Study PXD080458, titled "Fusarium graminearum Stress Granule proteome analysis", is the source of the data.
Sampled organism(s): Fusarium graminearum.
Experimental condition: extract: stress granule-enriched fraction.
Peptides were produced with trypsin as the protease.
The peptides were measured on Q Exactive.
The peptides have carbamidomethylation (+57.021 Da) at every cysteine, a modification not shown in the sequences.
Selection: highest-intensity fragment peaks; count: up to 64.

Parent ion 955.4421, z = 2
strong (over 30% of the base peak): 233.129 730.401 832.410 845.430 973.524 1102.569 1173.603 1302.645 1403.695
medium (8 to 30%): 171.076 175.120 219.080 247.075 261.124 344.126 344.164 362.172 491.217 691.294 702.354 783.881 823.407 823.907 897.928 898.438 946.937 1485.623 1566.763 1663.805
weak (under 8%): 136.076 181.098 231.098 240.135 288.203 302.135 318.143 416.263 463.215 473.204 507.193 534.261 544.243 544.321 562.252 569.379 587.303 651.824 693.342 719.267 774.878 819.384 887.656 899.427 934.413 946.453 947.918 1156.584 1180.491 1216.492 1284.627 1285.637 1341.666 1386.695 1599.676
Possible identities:
#1 DMPYTEAEKDWQQLR, secure, 99%
PTMs: none; Formula: C83H124N22O28S; Precursor error: +1.1 ppm; Explained intensity: 88%; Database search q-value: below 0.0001; Observed mass: 1908.870 Da; Order taken from the database: none
Marked peaks: 136.076 -> imm(Y); 175.120 -> y1; 219.080 -> a2; 231.098 -> TE internal; 233.129 -> PY-CO internal; 247.075 -> b2; 261.124 -> PY internal; 288.203 -> y2; 302.135 -> TEA internal; 344.126 -> b3; 344.164 -> PYT-H2O internal; 362.172 -> PYT internal; 416.263 -> y3; 491.217 -> PYTE internal; 507.193 -> b4; 544.321 -> y4; 562.252 -> PYTEA internal; 587.303 -> y9 2+; 651.824 -> y10 2+; 691.294 -> PYTEAE internal; 693.342 -> y11-H2O 2+; 702.354 -> y11 2+; 719.267 -> b6-H2O; 730.401 -> y5; 774.878 -> y12-H2O 2+; 783.881 -> y12 2+; 823.407 -> y13-H2O 2+; 823.907 -> y13-H2O 2+ 13C; 832.410 -> y13 2+; 845.430 -> y6; 897.928 -> y14 2+; 898.438 -> y14 2+ 13C; 946.937 -> prec-NH3 2+; 973.524 -> y7; 1102.569 -> y8; 1156.584 -> y9-NH3; 1173.603 -> y9; 1180.491 -> b10; 1284.627 -> y10-H2O; 1285.637 -> y10-H2O 13C; 1302.645 -> y10; 1403.695 -> y11; 1566.763 -> y12; 1663.805 -> y13